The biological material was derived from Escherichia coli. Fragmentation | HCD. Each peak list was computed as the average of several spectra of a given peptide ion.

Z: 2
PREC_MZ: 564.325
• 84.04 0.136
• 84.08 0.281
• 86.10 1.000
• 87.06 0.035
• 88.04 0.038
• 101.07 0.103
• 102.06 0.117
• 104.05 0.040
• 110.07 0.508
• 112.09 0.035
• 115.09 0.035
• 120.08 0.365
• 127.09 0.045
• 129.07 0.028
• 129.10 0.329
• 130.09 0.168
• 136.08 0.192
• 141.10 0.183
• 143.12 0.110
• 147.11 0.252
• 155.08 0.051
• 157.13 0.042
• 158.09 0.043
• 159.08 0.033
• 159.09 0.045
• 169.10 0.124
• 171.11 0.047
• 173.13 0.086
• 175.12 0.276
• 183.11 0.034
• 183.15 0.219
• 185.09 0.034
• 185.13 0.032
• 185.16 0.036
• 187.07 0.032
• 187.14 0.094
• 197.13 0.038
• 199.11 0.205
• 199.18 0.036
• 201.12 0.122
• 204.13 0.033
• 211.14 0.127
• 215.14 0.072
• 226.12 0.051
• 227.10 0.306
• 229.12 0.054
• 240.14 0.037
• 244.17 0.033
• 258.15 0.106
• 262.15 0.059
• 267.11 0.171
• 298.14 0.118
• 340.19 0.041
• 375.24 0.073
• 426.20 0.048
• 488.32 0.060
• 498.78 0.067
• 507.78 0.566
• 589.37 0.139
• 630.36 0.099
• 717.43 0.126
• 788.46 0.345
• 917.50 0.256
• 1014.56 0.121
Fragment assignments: y1 175.12 | y2 262.15 | y3 375.24 | y4 488.32 | y5 589.37 | y6 717.43 | y7 788.46 | y8 917.50 | y9 1014.56 | y9++ 507.78 | b2 211.14 | b3 340.19 | y1-NH3 158.09 | y9-H2O++ 498.78 | a2 183.15 | internal LS-CO 173.13 | internal LS-H2O 183.11 | internal TI-CO 187.14 | internal TI-H2O 197.13 | internal PE-CO 199.11 | internal LS 201.12 | internal TI 215.14 | internal PE 227.10 | internal PEA 298.14 | internal PEAQ 426.20 | Imm-E-H2O 84.04 | Imm-L/I 86.10 | Imm-Q 101.07 | Imm-E 102.06 | Imm-R-NH3 112.09
What it could be:
1. IPEAQTILSR [high, 99%]
Protein: Glutathione import ATP-binding protein GsiA (gsiA, P75796)
Protein positions: 155-164
Taxon: Escherichia coli
Order not shown by the fragments: none